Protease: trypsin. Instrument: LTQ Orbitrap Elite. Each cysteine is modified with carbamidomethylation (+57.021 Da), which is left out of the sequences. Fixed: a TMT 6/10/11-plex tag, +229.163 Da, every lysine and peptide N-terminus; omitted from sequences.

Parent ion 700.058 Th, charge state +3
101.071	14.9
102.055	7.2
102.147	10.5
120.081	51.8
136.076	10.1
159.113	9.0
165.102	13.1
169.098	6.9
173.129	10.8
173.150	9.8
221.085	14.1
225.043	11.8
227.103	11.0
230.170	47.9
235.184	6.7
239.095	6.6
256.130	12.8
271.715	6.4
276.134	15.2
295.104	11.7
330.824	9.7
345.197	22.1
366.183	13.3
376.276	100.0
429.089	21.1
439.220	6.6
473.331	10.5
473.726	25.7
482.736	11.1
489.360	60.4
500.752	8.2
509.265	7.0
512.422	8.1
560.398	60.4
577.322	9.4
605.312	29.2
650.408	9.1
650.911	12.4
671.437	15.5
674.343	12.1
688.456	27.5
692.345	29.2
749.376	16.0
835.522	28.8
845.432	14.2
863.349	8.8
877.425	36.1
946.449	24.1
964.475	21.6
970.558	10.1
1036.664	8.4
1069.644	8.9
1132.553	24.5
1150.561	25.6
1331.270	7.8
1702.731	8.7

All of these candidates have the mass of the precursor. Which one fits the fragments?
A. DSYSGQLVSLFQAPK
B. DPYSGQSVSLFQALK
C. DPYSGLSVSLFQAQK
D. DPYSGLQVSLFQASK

Which one? B, DPYSGQSVSLFQALK. How many b and y ions does each candidate match? 3 for A, 10 for B, 5 for C and 5 for D.

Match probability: 0.99
Marked peaks: 101.07 -> imm(Q); 120.08 -> imm(F); 136.08 -> imm(Y); 230.17 -> tag ion; 276.13 -> FQ internal; 345.20 -> b1; 376.28 -> y1; 489.36 -> y2; 560.40 -> y3; 577.32 -> a3; 605.31 -> b3; 688.46 -> y4; 692.35 -> b4; 835.52 -> y5; 877.43 -> b6; 946.45 -> b7-H2O; 1132.55 -> b9-H2O; 1150.56 -> b9